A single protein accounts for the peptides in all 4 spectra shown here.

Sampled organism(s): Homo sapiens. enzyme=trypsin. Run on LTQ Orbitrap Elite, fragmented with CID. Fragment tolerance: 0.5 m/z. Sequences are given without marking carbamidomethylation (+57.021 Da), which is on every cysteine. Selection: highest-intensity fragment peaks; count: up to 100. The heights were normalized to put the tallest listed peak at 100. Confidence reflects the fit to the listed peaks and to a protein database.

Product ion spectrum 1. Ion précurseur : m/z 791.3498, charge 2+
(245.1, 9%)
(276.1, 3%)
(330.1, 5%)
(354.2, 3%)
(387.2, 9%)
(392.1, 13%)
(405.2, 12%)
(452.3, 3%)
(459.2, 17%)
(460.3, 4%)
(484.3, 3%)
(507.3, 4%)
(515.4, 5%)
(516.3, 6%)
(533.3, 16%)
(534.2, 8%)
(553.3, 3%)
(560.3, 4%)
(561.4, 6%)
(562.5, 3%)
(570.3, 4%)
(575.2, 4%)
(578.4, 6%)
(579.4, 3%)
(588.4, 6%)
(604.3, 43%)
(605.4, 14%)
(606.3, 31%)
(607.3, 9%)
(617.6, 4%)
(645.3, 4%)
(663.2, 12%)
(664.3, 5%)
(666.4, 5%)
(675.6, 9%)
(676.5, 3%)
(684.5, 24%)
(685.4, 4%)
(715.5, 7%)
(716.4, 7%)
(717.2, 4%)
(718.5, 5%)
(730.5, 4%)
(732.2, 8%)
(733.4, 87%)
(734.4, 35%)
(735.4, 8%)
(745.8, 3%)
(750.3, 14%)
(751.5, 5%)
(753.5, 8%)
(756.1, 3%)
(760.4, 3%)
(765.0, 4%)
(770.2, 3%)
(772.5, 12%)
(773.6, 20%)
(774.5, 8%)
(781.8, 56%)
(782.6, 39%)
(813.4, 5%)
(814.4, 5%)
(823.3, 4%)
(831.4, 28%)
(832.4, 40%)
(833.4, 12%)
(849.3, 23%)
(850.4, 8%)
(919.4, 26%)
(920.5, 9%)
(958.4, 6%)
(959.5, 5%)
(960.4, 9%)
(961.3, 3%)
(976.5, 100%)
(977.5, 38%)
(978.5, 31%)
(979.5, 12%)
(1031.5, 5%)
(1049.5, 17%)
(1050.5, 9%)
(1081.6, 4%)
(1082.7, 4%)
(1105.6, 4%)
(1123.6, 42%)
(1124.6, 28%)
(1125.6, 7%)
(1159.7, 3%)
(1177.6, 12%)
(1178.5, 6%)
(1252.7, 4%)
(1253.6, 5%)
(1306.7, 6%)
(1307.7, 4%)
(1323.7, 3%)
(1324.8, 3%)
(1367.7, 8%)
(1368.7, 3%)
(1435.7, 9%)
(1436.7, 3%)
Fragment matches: 276.1 (y2) | 405.2 (y3) | 533.3 (y4) | 604.3 (y5) | 733.4 (y6) | 832.4 (y7) | 919.4 (y8) | 976.5 (y9) | 1123.6 (y10) | 1252.7 (y11) | 1367.7 (y12) | 684.5 (y12++) | 330.1 (b3) | 459.2 (b4) | 606.3 (b5) | 663.2 (b6) | 750.3 (b7) | 849.3 (b8) | 1049.5 (b10) | 1177.6 (b11) | 1306.7 (b12) | 1435.7 (b13) | 387.2 (y3-H2O) | 515.4 (y4-H2O) | 516.3 (y4-NH3) | 715.5 (y6-H2O) | 716.4 (y6-NH3) | 958.4 (y9-H2O) | 1105.6 (y10-H2O) | 675.6 (y12-H2O++) | 588.4 (b5-H2O) | 645.3 (b6-H2O) | 732.2 (b7-H2O) | 831.4 (b8-H2O) | 960.4 (b9-H2O) | 1031.5 (b10-H2O) | 578.4 (a5) | 605.4 (y5 13C) | 607.3 (b5 13C) | 664.3 (b6 13C) | 717.2 (y6-NH3 13C) | 734.4 (y6 13C) | 751.5 (b7 13C) | 833.4 (y7 13C) | 850.4 (b8 13C) | 920.5 (y8 13C) | 961.3 (b9-H2O 13C) | 977.5 (y9 13C) | 1050.5 (b10 13C) | 1124.6 (y10 13C) | 1178.5 (b11 13C) | 1307.7 (b12 13C) | 1368.7 (y12 13C) | 1436.7 (b13 13C)
Ranking:
* DVDEFGSVEAQEEK, probability 99%

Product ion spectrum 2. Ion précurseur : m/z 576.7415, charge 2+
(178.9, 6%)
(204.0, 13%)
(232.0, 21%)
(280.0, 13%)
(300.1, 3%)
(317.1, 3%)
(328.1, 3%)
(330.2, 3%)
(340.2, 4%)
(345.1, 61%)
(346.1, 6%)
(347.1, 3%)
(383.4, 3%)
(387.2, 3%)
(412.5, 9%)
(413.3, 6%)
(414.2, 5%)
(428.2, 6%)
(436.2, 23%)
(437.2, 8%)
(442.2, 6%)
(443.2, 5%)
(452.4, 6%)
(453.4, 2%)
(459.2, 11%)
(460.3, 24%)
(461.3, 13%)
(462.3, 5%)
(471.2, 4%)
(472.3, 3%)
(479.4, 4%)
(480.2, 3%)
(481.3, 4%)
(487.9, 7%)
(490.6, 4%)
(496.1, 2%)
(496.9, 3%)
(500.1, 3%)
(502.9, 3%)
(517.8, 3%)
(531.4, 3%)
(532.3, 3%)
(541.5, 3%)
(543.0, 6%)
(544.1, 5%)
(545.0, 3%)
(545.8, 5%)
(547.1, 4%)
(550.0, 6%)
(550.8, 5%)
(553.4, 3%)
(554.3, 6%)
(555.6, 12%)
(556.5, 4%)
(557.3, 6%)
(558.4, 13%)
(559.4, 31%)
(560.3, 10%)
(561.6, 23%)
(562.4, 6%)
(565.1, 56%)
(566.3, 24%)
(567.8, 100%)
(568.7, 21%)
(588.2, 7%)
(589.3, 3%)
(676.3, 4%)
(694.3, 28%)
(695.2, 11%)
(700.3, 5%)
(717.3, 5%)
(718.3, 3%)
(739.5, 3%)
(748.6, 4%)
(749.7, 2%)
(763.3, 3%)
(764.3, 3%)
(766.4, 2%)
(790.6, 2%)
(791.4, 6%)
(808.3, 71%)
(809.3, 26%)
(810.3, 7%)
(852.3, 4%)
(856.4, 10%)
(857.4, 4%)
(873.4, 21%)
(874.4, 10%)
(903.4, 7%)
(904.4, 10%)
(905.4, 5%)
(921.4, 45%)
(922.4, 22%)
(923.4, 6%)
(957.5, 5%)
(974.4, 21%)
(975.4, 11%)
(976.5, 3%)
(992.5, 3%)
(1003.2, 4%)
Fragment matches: 178.9 (y1) | 280.0 (y2) | 436.2 (y3) | 565.1 (y4) | 694.3 (y5) | 808.3 (y6) | 921.4 (y7) | 232.0 (b2) | 345.1 (b3) | 459.2 (b4) | 588.2 (b5) | 717.3 (b6) | 873.4 (b7) | 974.4 (b8) | 676.3 (y5-H2O) | 903.4 (y7-H2O) | 904.4 (y7-NH3) | 442.2 (b4-NH3) | 700.3 (b6-NH3) | 856.4 (b7-NH3) | 204.0 (a2) | 317.1 (a3) | 567.8 (precursor-H2O++) | 437.2 (y3 13C) | 589.3 (b5 13C) | 695.2 (y5 13C) | 809.3 (y6 13C) | 857.4 (b7-NH3 13C) | 874.4 (b7 13C) | 905.4 (y7-NH3 13C) | 922.4 (y7 13C) | 975.4 (b8 13C)
Ranking:
* CALNEERTC, probability 99%

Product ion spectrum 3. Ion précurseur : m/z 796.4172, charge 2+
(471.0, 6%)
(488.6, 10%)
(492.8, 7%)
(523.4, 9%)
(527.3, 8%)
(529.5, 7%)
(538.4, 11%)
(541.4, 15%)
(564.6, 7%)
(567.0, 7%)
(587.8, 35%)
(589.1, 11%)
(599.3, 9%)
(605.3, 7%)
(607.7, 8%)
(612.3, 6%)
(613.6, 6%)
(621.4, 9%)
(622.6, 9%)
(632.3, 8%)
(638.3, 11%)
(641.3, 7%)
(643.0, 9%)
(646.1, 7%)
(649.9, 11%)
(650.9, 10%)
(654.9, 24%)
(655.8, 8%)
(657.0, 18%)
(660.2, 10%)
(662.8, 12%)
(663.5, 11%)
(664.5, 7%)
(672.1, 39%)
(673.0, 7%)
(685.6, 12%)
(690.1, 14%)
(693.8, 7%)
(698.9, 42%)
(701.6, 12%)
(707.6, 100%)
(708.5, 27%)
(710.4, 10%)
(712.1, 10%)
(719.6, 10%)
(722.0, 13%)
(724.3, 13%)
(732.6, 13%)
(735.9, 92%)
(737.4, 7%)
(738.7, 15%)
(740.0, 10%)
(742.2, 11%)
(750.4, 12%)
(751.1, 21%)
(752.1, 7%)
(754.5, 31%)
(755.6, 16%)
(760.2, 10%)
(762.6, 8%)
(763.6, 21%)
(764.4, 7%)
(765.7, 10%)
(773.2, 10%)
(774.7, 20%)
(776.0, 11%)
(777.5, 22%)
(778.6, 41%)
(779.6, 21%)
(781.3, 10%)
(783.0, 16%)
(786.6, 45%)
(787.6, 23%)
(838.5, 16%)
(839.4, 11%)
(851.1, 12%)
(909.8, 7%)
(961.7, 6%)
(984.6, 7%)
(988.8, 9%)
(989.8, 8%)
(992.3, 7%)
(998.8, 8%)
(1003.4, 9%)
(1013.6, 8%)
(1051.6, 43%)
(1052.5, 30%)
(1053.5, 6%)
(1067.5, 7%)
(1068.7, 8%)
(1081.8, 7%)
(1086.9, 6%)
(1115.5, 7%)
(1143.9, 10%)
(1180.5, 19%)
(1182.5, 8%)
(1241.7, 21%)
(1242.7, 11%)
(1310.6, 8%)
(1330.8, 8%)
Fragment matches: 838.5 (y8) | 1051.6 (y10) | 1180.5 (y11) | 654.9 (y12++) | 740.0 (y14++) | 541.4 (b5) | 754.5 (b7) | 1241.7 (b12) | 672.1 (b13++) | 707.6 (b14++) | 523.4 (b5-H2O) | 1068.7 (b10-NH3) | 755.6 (b7 13C) | 839.4 (y8 13C) | 1052.5 (y10 13C) | 1242.7 (b12 13C)
Ranking:
* LGLKEGRPFSGVTAC, probability 99%

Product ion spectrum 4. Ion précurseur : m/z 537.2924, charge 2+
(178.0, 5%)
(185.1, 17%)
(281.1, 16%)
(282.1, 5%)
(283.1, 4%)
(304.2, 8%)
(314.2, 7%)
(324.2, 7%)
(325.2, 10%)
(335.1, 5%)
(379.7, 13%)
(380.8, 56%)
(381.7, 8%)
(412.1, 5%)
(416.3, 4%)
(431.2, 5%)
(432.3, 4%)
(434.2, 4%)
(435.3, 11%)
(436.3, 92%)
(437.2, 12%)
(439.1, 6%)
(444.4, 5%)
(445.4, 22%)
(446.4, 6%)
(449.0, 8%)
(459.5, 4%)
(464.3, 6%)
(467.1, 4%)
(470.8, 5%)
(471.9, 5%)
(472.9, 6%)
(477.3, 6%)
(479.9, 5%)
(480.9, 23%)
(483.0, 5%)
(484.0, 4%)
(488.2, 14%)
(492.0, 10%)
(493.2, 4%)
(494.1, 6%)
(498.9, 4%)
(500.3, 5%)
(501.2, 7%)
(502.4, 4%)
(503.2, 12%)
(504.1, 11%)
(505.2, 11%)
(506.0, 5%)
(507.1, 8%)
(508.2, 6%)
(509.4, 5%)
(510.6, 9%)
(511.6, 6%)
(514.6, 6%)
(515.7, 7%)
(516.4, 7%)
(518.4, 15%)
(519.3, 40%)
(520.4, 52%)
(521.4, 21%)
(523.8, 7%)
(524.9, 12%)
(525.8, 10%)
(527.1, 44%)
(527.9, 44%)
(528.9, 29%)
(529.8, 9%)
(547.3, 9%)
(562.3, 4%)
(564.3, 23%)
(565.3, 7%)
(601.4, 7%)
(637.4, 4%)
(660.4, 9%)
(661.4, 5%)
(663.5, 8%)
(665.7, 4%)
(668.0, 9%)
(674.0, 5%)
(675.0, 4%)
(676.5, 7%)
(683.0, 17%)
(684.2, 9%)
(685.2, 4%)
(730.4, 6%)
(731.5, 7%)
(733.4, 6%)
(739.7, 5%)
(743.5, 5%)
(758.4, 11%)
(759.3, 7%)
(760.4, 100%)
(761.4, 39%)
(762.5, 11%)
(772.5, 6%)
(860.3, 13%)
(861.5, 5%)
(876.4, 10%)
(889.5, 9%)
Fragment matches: 335.1 (y2) | 436.3 (y3) | 564.3 (y4) | 663.5 (y5) | 760.4 (y6) | 380.8 (y6++) | 889.5 (y7) | 445.4 (y7++) | 480.9 (y8++) | 185.1 (b2) | 314.2 (b3) | 547.3 (y4-NH3) | 527.9 (precursor-H2O++) | 437.2 (y3 13C) | 565.3 (y4 13C) | 761.4 (y6 13C)
Ranking:
* LAEPVKTCR, probability 99%

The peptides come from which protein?
Methylcytosine dioxygenase TET2 (TET2, Q6N021).